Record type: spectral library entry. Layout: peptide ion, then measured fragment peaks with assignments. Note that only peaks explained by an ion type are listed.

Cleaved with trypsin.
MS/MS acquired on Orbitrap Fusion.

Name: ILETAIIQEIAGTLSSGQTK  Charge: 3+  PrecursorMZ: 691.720
199.180, 43% <a2>
201.122, 12% <internal LS>
215.137, 10% <internal TL>
227.176, 32% <b2>
371.195, 14% <internal IQE>
415.219, 18% <internal LETA>
433.239, 13% <y4>
484.277, 14% <internal IIQE>
500.305, 15% <a5>
520.270, 28% <y5>
528.305, 39% <b5>
607.303, 78% <y6>
641.387, 53% <b6>
720.384, 29% <y7>
860.445, 21% <y9-H2O>
878.458, 100% <y9>
931.473, 28% <y10-H2O>
949.494, 73% <y10>
1011.573, 48% <b9>
Match probability: 99%

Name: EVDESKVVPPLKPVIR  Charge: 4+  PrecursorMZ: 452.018
169.133, 4% <internal VP-CO>
175.118, 15% <y1>
183.149, 7% <internal PL-CO>
185.164, 8% <internal VI-CO>
197.128, 4% <internal VP>
201.123, 24% <a2>
211.106, 4% <b2-H2O>
211.143, 5% <internal PL>
213.159, 3% <internal VI>
216.133, 7% <internal SK>
217.081, 3% <internal ES>
242.666, 5% <y4++>
245.077, 8% <internal DE>
306.713, 3% <y5++>
307.207, 11% <y8+++>
332.106, 3% <internal DES>
387.269, 3% <y3>
411.781, 31% <y7++>
436.291, 9% <internal PPLK>
460.308, 100% <y8++>
484.323, 45% <y4>
526.318, 19% <y14+++>
542.209, 10% <b5-H2O>
612.417, 11% <y5>
670.303, 9% <b6-H2O>
725.502, 12% <y6>
769.372, 32% <b7-H2O>
822.554, 21% <y7>
868.440, 7% <b8-H2O>
919.598, 3% <y8>
Match probability: 99%

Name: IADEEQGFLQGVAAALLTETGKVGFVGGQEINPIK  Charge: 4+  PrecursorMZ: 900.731
299.171, 15% <internal LQG>
357.250, 35% <y3>
471.292, 28% <y4>
686.300, 21% <b6>
771.928, 23% <y15++>
822.461, 18% <y16++>
822.957, 26% <y16++ 13C>
841.476, 17% <y7>
886.978, 34% <y17++>
890.398, 25% <b8>
898.492, 24% <y8>
937.504, 60% <y18++>
955.518, 100% <y9>
994.041, 41% <y19++>
1050.591, 29% <y20++>
1121.624, 20% <y22++>
1157.159, 21% <y23++>
1188.541, 17% <b11>
1258.681, 21% <y12>
1429.692, 19% <b14>
Match probability: 99%

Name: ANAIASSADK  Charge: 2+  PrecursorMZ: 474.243
129.102, 10% <y1-H2O>
130.086, 3% <y1-NH3>
141.065, 8% <internal AS-H2O>
147.112, 8% <y1>
157.133, 6% <internal AI-CO>
158.092, 6% <a2>
159.076, 1% <internal AS>
169.060, 14% <b2-NH3>
185.128, 3% <internal AI>
186.087, 58% <b2>
239.113, 4% <b3-H2O>
240.097, 3% <b3-NH3>
244.129, 1% <y2-H2O>
256.165, 1% <internal AIA>
257.124, 45% <b3>
262.139, 8% <y2>
274.104, 1% <internal SAD>
299.171, 3% <internal NAI>
333.176, 4% <y3>
342.213, 5% <a4>
353.182, 5% <b4-NH3>
361.136, 2% <internal SSAD>
370.208, 4% <b4>
420.209, 7% <y4>
507.240, 22% <y5>
560.265, 4% <y6-H2O>
578.277, 100% <y6>
673.346, 1% <y7-H2O>
691.360, 36% <y7>
762.397, 39% <y8>
783.369, 3% <b9-H2O>
876.441, 2% <y9>
Match probability: 99%

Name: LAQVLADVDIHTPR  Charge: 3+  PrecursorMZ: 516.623
157.133, 52% <a2>
175.118, 18% <y1>
185.128, 45% <b2>
185.164, 20% <internal VL-CO>
187.071, 7% <internal AD>
200.102, 24% <internal AQ>
200.139, 27% <internal QV-CO>
213.159, 15% <internal VL>
228.133, 12% <internal QV>
255.642, 15% <y4++>
272.171, 32% <y2>
299.171, 14% <internal AQV>
300.156, 17% <internal LAD>
303.178, 8% <y5-H2O++>
312.184, 20% <y5++>
313.187, 49% <b3>
369.699, 8% <y6++>
373.219, 39% <y3>
384.261, 8% <a4>
399.225, 9% <internal VLAD>
401.166, 8% <internal ADVD>
412.254, 15% <b4>
419.232, 37% <y7++>
476.746, 41% <y8++>
503.262, 11% <y9-H2O++>
510.277, 45% <y4>
512.266, 100% <y9++>
559.802, 13% <y10-H2O++>
568.807, 98% <y10++>
618.341, 57% <y11++>
623.361, 37% <y5>
673.364, 32% <y12-H2O++>
673.860, 37% <y12-NH3++>
682.364, 12% <y12++>
717.888, 10% <y13++>
718.383, 11% <y13++ 13C>
738.389, 61% <y6>
837.455, 33% <y7>
952.483, 42% <y8>
1023.520, 61% <y9>
1136.605, 30% <y10>
Match probability: 99%

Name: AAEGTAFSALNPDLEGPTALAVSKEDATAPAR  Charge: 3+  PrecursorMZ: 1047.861
212.103, 3% <internal NP>
258.108, 2% <internal AEG>
272.125, 2% <b3>
301.149, 2% <a4>
329.146, 2% <b4>
343.209, 5% <y3>
359.159, 2% <internal AEGT>
385.170, 2% <internal EGPT>
402.196, 2% <a5>
412.183, 9% <b5-H2O>
414.244, 2% <y4>
430.196, 5% <b5>
440.211, 2% <internal LNPD>
473.234, 2% <a6>
483.221, 13% <b6-H2O>
501.232, 9% <b6>
515.293, 2% <y5>
586.331, 9% <y6>
608.320, 3% <y12++>
620.304, 2% <a7>
630.289, 8% <b7-H2O>
648.303, 6% <b7>
664.866, 3% <y13++>
701.356, 4% <y7>
717.324, 5% <b8-H2O>
735.334, 4% <b8>
788.357, 8% <b9-H2O>
799.432, 4% <y16++>
806.371, 6% <b9>
827.942, 17% <y17++>
830.400, 6% <y8>
892.461, 6% <y18++>
901.442, 6% <b10-H2O>
919.454, 7% <b10>
949.003, 9% <y19++>
958.498, 4% <y9>
1006.516, 4% <y20++>
1015.492, 3% <b11-H2O>
1016.478, 4% <b11-NH3>
1033.497, 5% <b11>
1041.848, 2% <precursor-H2O+++>
1045.528, 12% <y10>
1055.044, 100% <y21++>
1103.052, 2% <y22-H2O++>
1103.558, 6% <y22-NH3++>
1112.067, 45% <y22++>
1144.592, 5% <y11>
1168.609, 27% <y23++>
1204.127, 20% <y24++>
1215.632, 9% <y12>
1238.635, 1% <y25-H2O++>
1247.643, 36% <y25++>
1312.177, 1% <y26-H2O++>
1312.675, 3% <y26-NH3++>
1321.177, 30% <y26++>
1328.714, 6% <y13>
1356.698, 12% <y27++>
1399.756, 2% <y14>
1597.841, 4% <y16>
1654.879, 7% <y17>
1783.915, 3% <y18>
Match probability: 99%